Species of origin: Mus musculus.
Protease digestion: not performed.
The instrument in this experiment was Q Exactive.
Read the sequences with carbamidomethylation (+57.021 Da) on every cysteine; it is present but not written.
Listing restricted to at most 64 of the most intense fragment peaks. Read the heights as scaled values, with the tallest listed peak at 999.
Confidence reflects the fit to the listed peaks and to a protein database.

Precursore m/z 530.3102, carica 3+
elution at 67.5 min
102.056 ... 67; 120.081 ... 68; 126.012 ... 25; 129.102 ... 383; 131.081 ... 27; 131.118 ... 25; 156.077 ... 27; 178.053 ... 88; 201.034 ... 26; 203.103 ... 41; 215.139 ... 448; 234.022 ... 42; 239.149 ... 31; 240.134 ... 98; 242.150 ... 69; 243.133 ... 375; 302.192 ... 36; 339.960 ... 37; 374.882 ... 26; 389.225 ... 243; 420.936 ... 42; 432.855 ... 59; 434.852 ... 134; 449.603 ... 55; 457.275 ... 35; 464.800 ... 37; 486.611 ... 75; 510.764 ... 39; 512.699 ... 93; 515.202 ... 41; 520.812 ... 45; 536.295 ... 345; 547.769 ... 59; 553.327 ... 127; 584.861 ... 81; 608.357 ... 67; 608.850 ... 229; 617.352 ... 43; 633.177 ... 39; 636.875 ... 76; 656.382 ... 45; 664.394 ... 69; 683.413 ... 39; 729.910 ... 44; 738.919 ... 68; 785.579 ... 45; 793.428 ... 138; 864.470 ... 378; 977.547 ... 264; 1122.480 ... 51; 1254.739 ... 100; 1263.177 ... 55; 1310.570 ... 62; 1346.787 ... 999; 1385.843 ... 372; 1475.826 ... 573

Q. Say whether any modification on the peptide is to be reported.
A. Yes. Present: amidation on the C-terminus.

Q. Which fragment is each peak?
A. {"Imm-E": 102.06, "Imm-F": 120.08, "a2": 215.14, "int. LQ": 242.15, "b2": 243.13, "y2": 302.19, "y3": 389.23, "y11+++": 449.60, "y4": 536.30, "y9++": 553.33, "y10-H2O++": 608.36, "y10-NH3++": 608.85, "y10++": 617.35, "y5": 664.39, "y12-NH3++": 729.91, "y6": 793.43, "y7": 864.47, "y8": 977.55, "y11": 1346.79, "y12": 1475.83}

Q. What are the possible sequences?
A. LELQKIAEKFSQR-(-0.98) (99%)